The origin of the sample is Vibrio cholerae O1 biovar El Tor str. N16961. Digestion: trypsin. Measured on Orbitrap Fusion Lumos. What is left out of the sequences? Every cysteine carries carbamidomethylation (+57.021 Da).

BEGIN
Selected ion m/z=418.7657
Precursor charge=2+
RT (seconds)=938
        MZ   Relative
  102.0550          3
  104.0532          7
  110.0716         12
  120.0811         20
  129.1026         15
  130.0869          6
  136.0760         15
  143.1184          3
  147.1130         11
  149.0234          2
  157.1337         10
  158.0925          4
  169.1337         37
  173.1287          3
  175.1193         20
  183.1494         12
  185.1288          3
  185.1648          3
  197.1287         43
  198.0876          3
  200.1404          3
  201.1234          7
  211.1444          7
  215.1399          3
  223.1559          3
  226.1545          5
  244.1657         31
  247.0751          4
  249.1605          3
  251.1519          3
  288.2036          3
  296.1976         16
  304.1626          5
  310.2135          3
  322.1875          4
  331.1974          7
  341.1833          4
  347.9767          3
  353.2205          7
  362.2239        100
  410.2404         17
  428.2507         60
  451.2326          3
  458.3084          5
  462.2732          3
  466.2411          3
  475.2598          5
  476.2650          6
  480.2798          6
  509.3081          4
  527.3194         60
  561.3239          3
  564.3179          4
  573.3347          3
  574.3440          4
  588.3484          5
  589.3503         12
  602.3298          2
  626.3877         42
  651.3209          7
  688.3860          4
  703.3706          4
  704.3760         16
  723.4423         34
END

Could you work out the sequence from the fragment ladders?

The neutral mass of the precursor (m/z 418.7657, 2+) is 835.517 Da.

From a start of water plus a proton (19.018), the y ions read from the C-terminal end:
y1 147.1130: +128.0952 = K
y2 244.1657: +97.0527 = P
y3 331.1974: +87.0317 = S
y4 428.2507: +97.0533 = P
y5 527.3194: +99.0687 = V
y6 626.3877: +99.0683 = V
y7 723.4423: +97.0546 = P
How far from the last y ion to MH+? 113.08 = L/I

b fragments, read from the N-terminus, starting with one proton (1.007):
b2 211.1444: +210.1371 = a gap, perhaps L/I + P
b3 310.2135: +99.0691 = V

Answer: the peptide is IPVVPSPK, with calculated mass 835.517 Da. The masses do not tell L from I, so that choice is not read from the ladders.

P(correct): 99%
Peak labels: 129.1026 [y1-H2O], 130.0869 [y1-NH3], 147.1130 [y1], 169.1337 [int. PV-CO], 183.1494 [a2], 197.1287 [int. PV], 211.1444 [b2], 226.1545 [y2-H2O], 244.1657 [y2], 296.1976 [int. PVV], 310.2135 [b3], 331.1974 [y3], 353.2205 [y7-H2O++], 362.2239 [y7++], 410.2404 [y4-H2O], 428.2507 [y4], 480.2798 [int. PVVPS], 509.3081 [y5-H2O], 527.3194 [y5], 626.3877 [y6], 723.4423 [y7]